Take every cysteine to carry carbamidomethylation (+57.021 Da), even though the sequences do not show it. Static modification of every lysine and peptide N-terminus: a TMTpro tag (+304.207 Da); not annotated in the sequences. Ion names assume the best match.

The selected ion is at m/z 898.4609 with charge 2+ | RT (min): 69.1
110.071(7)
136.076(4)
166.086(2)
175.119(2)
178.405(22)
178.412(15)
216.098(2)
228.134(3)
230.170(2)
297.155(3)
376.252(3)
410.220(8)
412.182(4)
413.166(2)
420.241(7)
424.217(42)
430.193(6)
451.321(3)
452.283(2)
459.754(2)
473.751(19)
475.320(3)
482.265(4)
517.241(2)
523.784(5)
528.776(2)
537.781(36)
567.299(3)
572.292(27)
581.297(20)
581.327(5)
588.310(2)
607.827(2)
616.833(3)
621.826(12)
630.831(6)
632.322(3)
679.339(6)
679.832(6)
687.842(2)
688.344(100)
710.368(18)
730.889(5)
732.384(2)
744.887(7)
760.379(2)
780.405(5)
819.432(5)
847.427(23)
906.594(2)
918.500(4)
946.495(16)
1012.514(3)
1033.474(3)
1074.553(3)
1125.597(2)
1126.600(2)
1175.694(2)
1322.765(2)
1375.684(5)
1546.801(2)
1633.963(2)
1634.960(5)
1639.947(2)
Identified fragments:
* 110.071 = immonium H
* 166.086 = y1
* 216.098 = int. QS
* 228.134 = int. VQ
* 430.193 = int. QSVD
* 452.283 = b1
* 528.776 = b6-H2O²⁺
* 537.781 = b6²⁺
* 572.292 = b7-H2O²⁺
* 581.297 = b7²⁺
* 581.327 = b2
* 621.826 = b8-H2O²⁺
* 630.831 = b8²⁺
* 679.339 = b9-H2O²⁺
* 679.832 = b9-NH3²⁺
* 688.344 = b9²⁺
* 710.368 = b3
* 744.887 = b10²⁺
* 780.405 = b11²⁺
* 819.432 = a4
* 847.427 = b4
* 918.500 = a5
* 946.495 = b5
* 1074.553 = b6
* 1375.684 = b9
Top hit: FEEHVQSVDIAAF (99%)
Formula: C76[13C]7H123N17[15N]2O25 | Error: -2.3 ppm | Backbone bonds with an ion: 12 of 12 | From protein: Elongation factor 1-delta (EEF1D, P29692) | Species: Homo sapiens | Precursor neutral mass: 1794.907 Da | Order not fixed by the main ion series: none

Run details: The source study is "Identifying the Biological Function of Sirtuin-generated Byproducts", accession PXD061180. The material is from Homo sapiens. The sample was digested using trypsin. Data were collected with HCD fragmentation on Orbitrap Fusion Lumos.